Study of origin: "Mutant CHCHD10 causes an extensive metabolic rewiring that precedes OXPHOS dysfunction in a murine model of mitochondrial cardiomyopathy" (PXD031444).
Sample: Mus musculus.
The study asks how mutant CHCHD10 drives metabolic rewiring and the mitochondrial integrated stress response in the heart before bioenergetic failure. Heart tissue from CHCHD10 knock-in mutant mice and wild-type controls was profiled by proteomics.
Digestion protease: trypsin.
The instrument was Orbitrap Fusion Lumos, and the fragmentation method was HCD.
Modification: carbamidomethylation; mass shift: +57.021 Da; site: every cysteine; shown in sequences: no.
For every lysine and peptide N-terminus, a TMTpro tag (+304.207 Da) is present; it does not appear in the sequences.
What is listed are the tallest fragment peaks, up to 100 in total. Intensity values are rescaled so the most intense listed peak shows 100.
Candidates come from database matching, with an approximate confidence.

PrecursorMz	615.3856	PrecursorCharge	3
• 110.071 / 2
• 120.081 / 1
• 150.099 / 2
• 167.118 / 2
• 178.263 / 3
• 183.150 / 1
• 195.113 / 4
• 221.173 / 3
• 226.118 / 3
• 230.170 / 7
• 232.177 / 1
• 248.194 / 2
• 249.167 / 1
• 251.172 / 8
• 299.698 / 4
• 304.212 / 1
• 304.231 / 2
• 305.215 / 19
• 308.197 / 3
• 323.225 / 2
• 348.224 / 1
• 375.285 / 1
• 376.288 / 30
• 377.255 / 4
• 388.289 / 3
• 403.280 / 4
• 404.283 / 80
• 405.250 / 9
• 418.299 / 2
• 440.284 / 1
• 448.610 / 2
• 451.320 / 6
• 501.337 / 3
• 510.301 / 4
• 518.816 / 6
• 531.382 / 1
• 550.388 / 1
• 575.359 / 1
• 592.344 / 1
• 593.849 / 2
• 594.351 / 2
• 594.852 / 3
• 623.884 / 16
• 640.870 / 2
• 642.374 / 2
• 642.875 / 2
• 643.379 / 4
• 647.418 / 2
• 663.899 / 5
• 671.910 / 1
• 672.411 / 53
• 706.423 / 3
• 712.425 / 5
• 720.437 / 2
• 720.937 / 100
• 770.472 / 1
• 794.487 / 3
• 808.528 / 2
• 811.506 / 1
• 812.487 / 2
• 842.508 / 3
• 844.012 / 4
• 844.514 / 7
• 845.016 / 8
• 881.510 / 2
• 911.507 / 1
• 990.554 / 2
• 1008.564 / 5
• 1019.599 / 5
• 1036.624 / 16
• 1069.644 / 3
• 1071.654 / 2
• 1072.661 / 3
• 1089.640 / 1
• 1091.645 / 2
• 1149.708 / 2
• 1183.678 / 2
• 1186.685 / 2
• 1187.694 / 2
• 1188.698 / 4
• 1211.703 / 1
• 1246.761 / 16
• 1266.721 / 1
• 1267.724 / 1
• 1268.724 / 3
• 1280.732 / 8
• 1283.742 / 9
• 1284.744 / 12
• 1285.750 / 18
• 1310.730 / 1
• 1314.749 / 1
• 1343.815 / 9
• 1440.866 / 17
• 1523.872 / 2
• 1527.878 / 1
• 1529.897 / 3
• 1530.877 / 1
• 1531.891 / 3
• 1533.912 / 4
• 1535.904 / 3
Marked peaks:
m/z 720.937: y10++
m/z 404.283: b1
m/z 672.411: y9++
m/z 376.288: a1
m/z 305.215: whole tag
m/z 1440.866: y10
m/z 623.884: y8++
m/z 1246.761: y8
m/z 1036.624: y6
m/z 1343.815: y9
m/z 405.250: int(PPPL)
m/z 518.816: y6++
m/z 451.320: y1
m/z 712.425: y10-NH3++
m/z 663.899: y9-NH3++
m/z 1019.599: y6-NH3
m/z 195.113: int(PP)
m/z 510.301: y6-NH3++
m/z 794.487: y4-NH3
m/z 226.118: int(PQ)
m/z 308.197: int(PPL)
m/z 501.337: b2
m/z 167.118: int(PP-CO)
m/z 647.418: y3-NH3
m/z 448.610: y9+++
m/z 808.528: b5
m/z 1149.708: y7
m/z 304.212: y2++
m/z 811.506: y4
m/z 120.081: immonium F
m/z 575.359: y7++
Leading candidate: VPPPLPQFGRK (prob. 0.99)
Theoretical neutral mass: 1843.1329 Da
Precursor error: +1.1 ppm
Cleavages seen: 8 of 10
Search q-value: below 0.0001
Measured neutral mass: 1843.135 Da
Residues the ladder does not order: P6-Q7, F8-G9